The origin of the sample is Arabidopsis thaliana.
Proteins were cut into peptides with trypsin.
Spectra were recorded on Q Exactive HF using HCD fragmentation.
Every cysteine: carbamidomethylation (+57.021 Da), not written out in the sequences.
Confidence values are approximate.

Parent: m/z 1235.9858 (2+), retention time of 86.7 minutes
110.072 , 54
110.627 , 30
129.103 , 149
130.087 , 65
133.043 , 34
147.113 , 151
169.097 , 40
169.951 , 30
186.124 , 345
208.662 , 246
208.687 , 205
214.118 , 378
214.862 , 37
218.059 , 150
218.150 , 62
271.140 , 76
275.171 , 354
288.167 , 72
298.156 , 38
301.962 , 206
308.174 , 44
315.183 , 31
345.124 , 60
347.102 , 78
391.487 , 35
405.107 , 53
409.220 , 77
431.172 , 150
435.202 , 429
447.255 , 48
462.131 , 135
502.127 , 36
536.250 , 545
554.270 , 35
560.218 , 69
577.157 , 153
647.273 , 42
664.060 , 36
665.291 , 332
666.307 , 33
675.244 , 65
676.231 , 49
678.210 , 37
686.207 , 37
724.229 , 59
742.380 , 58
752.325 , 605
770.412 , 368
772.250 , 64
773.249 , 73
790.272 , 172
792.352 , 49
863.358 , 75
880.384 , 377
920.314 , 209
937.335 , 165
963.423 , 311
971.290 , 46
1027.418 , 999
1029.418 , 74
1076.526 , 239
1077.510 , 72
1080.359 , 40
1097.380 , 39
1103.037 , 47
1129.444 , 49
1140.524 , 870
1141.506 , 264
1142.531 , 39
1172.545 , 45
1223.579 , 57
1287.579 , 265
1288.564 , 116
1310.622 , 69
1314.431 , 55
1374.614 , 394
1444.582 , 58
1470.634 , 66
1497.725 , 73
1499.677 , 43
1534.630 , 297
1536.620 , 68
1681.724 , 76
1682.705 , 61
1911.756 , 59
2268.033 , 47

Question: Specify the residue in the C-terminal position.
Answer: Lysine, K.

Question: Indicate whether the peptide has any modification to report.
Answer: Yep: oxidation on M13.

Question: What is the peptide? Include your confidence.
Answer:
  NVGCEDDFCSFIM[Oxidation]QSETCGAK, very high

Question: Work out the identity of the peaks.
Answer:
129.103  y(1)-18
130.087  y(1)-17
133.043  C(cam) immonium
147.113  y(1)
186.124  a(2)
214.118  b(2)
218.059  internal-GC
218.150  y(2)
271.140  b(3)
275.171  y(3)
347.102  internal-GCE
405.107  internal-CED
431.172  b(4)
435.202  y(4)
462.131  internal-GCED
536.250  y(5)
560.218  b(5)
647.273  y(6)-18
665.291  y(6)
675.244  b(6)
752.325  y(7)
772.250  b(7)-18
773.249  b(7)-17
790.272  b(7)
863.358  y(8)-17
880.384  y(8)
920.314  b(8)-17
937.335  b(8)
963.423  y(9)-64
1027.418  y(9)
1097.380  b(9)
1129.444  y(19)^2+
1223.579  y(11)-64
1287.579  y(11)
1314.431  b(11)-17
1374.614  y(12)
1470.634  y(13)-64
1534.630  y(13)
1681.724  y(14)
1911.756  y(16)

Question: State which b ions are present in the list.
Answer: b2, b3, b4, b5, b6, b7, b8 and b9.

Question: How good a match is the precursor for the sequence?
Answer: The computed m/z is 1235.9845; the error is therefore +1.0 ppm.